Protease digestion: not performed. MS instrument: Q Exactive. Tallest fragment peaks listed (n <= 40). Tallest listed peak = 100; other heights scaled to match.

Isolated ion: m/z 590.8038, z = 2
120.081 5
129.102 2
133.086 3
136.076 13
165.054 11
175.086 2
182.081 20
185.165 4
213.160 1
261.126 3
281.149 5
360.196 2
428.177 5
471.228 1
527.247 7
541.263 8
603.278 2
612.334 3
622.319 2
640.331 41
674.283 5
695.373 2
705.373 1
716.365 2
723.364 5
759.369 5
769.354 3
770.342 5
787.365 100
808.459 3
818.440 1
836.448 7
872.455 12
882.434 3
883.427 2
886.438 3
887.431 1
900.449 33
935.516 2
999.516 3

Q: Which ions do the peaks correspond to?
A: [(182.08, "y1"), (281.15, "y2"), (883.43, "y7"), (541.26, "b5"), (640.33, "b6"), (787.37, "b7"), (900.45, "b8"), (999.52, "b9"), (622.32, "b6-H2O"), (723.36, "b7-CH4SO"), (769.35, "b7-H2O"), (770.34, "b7-NH3"), (836.45, "b8-CH4SO"), (882.43, "b8-H2O"), (935.52, "b9-CH4SO"), (612.33, "a6"), (759.37, "a7"), (872.46, "a8"), (185.17, "internal-LV-CO"), (213.16, "internal-LV"), (261.13, "internal-M[+15.9949]L"), (360.20, "internal-VM[+15.9949]L"), (428.18, "internal-PSDQ"), (527.25, "internal-PSDQV"), (674.28, "internal-PSDQVM[+15.9949]"), (136.08, "imm Y")]

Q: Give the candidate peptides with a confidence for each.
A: LPSDQVM[+15.9949]LVY, 99%